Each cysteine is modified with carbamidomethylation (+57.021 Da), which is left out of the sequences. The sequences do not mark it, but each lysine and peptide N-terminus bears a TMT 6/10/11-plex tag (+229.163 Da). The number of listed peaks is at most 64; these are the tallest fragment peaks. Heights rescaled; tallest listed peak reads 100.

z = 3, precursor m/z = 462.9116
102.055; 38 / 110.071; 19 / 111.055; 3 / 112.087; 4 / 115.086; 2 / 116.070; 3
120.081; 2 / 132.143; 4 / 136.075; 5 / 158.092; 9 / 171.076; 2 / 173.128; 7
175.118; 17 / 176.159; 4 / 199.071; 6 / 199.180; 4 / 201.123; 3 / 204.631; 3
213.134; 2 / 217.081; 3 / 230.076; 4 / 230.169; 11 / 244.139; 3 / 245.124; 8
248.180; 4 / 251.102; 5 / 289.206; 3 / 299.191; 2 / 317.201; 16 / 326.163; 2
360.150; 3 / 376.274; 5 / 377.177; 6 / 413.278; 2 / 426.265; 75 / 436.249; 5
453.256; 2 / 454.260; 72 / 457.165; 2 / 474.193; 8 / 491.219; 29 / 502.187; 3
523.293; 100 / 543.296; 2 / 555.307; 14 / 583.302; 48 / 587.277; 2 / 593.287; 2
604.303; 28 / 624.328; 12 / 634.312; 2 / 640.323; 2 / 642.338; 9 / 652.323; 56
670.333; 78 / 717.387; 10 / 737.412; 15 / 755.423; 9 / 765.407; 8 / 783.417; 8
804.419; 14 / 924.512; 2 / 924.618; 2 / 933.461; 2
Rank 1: SHESLINDSR (confidence 99%)
Modified residues: only the fixed ones; Explained intensity: 76%; Cleavages seen: 8 of 9; Protein match: Gelsolin-like domain-containing protein (NEMVEDRAFT_v1g221469, A7T2N1); Observed mass: 1385.713 Da; Residues whose order the peaks leave open: D8-S9
Ion assignments: 102.055 immonium E | 110.071 immonium H | 112.087 immonium R-17 | 158.092 y(1)-17 | 173.128 internal SL-28 | 175.118 y(1) | 199.071 internal ES-18 | 201.123 internal SL | 217.081 internal ES | 230.076 internal ND | 230.169 tag ion | 244.139 y(2)-18 | 245.124 y(2)-17 | 289.206 a(1) | 317.201 b(1) | 360.150 y(3)-17 | 377.177 y(3) | 426.265 a(2) | 436.249 b(2)-18 | 454.260 b(2) | 474.193 y(4)-17 | 491.219 y(4) | 555.307 a(3) | 583.302 b(3) | 587.277 y(5)-17 | 604.303 y(5) | 642.338 a(4) | 652.323 b(4)-18 | 670.333 b(4) | 717.387 y(6) | 755.423 a(5) | 765.407 b(5)-18 | 783.417 b(5) | 804.419 y(7) | 933.461 y(8)

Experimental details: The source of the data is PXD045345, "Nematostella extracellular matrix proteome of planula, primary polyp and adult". Species: Nematostella vectensis. Sample details: material: decellularized mesoglea (extracellular matrix). The digestion used trypsin. Measurements were performed with Q Exactive as the instrument.